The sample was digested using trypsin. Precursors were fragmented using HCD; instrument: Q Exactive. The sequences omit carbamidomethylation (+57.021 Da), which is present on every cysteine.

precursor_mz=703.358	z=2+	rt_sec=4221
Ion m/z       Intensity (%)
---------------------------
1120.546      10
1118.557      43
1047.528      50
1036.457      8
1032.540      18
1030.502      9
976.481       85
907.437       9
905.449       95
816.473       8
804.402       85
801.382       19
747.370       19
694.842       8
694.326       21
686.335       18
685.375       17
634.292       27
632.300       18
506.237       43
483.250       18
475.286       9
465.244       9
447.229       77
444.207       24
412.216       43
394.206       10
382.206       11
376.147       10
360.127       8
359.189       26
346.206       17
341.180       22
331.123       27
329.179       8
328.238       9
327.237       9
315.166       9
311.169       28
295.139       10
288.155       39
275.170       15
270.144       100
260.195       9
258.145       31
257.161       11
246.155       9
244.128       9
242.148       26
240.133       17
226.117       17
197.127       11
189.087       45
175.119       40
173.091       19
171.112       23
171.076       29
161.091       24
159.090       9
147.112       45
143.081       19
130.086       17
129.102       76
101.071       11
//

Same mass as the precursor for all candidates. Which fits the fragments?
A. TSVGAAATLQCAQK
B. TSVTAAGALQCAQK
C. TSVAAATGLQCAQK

(C)

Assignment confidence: very high
Explained peaks: immonium Q 101.071 | y1-H2O 129.102 | y1-NH3 130.086 | internal AA 143.081 | y1 147.112 | a2 161.091 | b2-H2O 171.076 | internal VA 171.112 | internal AT 173.091 | b2 189.087 | internal AAT-H2O 226.117 | internal LQ 242.148 | internal AAT 244.128 | y2-H2O 257.161 | y2-NH3 258.145 | b3-H2O 270.144 | y2 275.170 | b3 288.155 | internal AAAT 315.166 | y3-NH3 329.179 | b4-H2O 341.180 | y3 346.206 | b4 359.189 | b5-H2O 412.216 | b6-H2O 483.250 | y4 506.237 | y5 634.292 | precursor-NH3 2+ 694.842 | y6 747.370 | y7 804.402 | y8 905.449 | y9 976.481 | y10-NH3 1030.502 | y10 1047.528 | y11 1118.557